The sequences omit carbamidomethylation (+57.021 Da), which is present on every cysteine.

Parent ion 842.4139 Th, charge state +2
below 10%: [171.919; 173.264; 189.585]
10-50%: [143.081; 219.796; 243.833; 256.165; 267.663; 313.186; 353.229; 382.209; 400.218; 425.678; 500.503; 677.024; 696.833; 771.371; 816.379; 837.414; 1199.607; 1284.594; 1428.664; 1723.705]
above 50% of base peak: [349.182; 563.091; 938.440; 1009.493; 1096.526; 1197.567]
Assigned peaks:
- b1, 143.081
- b2, 256.165
- b3, 313.186
- y3, 349.182
- b4-18, 382.209
- b4, 400.218
- y16(2+), 771.371
- y8, 837.414
- y9, 938.440
- y10, 1009.493
- y11, 1096.526
- y12, 1197.567
- y13, 1284.594
- y15, 1428.664
ID: [Carbamyl]-VLGSSTSATNSTSVSSR
How sure: 0.99
Runners-up: none
PTMs: carbamylation on the N-terminus; Elemental formula: C65H114N22O30; Error: +3.6 ppm; Explained intensity: 68%; Species: Homo sapiens; Precursor neutral mass: 1682.813 Da; Order not shown by the fragments: N10-V14, S15-R17

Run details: Organism(s): Homo sapiens. Protease: trypsin. MS/MS fragmentation: HCD.